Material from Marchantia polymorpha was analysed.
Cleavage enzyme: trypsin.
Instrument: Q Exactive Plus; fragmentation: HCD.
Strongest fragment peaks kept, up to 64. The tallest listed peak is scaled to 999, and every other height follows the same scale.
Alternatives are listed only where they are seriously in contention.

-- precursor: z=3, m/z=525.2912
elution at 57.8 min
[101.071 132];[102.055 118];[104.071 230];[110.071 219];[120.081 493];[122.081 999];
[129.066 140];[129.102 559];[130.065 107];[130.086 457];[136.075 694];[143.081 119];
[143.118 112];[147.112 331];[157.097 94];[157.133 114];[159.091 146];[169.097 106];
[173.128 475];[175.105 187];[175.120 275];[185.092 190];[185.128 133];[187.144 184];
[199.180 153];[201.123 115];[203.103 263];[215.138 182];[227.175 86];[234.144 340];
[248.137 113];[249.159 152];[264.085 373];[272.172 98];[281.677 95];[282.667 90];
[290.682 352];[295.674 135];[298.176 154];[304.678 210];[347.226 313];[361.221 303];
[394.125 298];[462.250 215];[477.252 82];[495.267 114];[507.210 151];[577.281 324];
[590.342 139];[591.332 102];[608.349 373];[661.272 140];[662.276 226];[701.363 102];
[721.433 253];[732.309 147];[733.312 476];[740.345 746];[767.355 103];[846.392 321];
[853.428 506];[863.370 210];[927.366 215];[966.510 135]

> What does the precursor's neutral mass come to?
By the relation M = (m/z − 1.00728) × 3, M is 1572.852 Da.

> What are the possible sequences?
KQHTLIIYDDLSK, probability 0.99

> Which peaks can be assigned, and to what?
147.112 y1 +K
234.144 y2 +S
347.226 y3 +L
462.250 y4 +D
577.281 y5 +D
740.345 y6 +Y
853.428 y7 +I
966.510 y8 +I
495.267 b4
248.137 b4(2+)
608.349 b5 +L
304.678 b5(2+)
721.433 b6 +I
361.221 b6(2+)
129.102 y1-H2O
130.086 y1-NH3
477.252 b4-H2O
590.342 b5-H2O
295.674 b5-H2O(2+)
173.128 internal LS-CO
187.144 internal TL-CO
199.180 internal LI-CO
201.123 internal LS
215.138 internal TL
227.175 internal LI
394.125 internal YDD
507.210 internal IYDD
101.071 imm Q
110.071 imm H
136.075 imm Y

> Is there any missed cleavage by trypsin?
The missed-cleavage count is 1, with no cut after K1.

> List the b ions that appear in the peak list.
b4, b5 and b6.

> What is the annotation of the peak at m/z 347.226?
The peak at m/z 347.226 comes from y3, that is, the last 3 residues (LSK), charge 1+.

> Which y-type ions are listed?
y1, y2, y3, y4, y5, y6, y7 and y8.